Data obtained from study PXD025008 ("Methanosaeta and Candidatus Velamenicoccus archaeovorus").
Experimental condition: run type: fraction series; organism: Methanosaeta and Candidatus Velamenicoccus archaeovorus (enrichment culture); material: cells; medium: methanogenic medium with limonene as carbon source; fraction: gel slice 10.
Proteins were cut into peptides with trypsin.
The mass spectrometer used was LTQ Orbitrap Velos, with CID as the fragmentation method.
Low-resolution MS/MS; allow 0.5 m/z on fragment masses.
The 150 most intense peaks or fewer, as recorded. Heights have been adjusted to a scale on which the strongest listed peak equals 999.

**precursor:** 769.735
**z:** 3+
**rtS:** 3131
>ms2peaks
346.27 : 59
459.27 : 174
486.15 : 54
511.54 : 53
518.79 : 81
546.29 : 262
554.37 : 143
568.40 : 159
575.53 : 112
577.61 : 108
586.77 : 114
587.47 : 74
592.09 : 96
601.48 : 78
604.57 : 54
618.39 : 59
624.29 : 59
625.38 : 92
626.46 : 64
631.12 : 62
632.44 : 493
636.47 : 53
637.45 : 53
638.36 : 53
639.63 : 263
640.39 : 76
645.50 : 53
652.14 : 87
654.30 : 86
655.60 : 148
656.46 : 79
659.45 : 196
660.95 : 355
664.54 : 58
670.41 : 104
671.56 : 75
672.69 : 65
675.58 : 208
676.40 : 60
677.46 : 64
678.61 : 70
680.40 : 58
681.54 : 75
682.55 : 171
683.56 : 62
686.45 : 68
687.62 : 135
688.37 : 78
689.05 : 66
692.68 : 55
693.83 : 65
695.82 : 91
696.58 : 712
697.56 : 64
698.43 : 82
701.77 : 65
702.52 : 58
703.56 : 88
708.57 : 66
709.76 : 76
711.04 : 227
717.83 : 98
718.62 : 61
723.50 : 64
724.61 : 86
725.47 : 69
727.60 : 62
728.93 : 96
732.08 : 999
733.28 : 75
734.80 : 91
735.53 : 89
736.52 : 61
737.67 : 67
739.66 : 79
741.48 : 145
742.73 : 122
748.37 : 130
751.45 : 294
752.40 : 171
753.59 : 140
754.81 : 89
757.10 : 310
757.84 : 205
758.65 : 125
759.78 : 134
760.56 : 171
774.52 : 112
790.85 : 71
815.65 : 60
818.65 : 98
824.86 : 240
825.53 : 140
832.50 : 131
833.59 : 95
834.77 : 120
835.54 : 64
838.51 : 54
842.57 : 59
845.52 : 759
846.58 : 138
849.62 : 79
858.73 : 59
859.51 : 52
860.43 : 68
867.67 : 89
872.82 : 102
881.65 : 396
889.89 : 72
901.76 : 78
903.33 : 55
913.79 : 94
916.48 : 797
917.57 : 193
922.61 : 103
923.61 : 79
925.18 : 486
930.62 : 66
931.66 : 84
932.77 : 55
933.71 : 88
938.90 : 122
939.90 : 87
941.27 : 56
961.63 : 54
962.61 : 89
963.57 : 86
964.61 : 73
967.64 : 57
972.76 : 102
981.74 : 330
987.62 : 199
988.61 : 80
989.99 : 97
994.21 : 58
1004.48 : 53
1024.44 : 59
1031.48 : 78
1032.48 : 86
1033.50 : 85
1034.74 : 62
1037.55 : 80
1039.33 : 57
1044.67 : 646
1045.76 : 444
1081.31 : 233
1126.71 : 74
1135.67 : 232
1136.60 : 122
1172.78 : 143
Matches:
#1 IM(+15.99)IHQPWGGVQGAAADISIQAK - 98%
Mods: oxidation on M2
Elemental formula: C102H163N29O30S
Calculated mass: 2306.1841 Da
Explained intensity: 43%
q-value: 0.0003
Observed mass: 2306.183 Da
Residues the ladder does not order: I1-W7, G8-V10, Q20-A21
Peak assignments: b14++ at 732.08, y9+ at 916.48, y8+ at 845.52, b13++ at 696.58, y11+ at 1044.67, b11++ at 632.44, b18++ at 925.18, b17++ at 881.65, b12++ at 660.95, b19++ at 981.74, y5+ at 546.29, b16++ at 824.86, b21++ at 1081.31, b10+ at 1135.67, y10+ at 987.62, y6+ at 659.45, y9+ isotope at 917.57, y4+ at 459.27, b10++ at 568.40, y12+ at 1172.78, y8+ isotope at 846.58, b10+ isotope at 1136.60, y12++ at 586.77, y7+ at 774.52, b7+ at 922.61, y10+ isotope at 988.61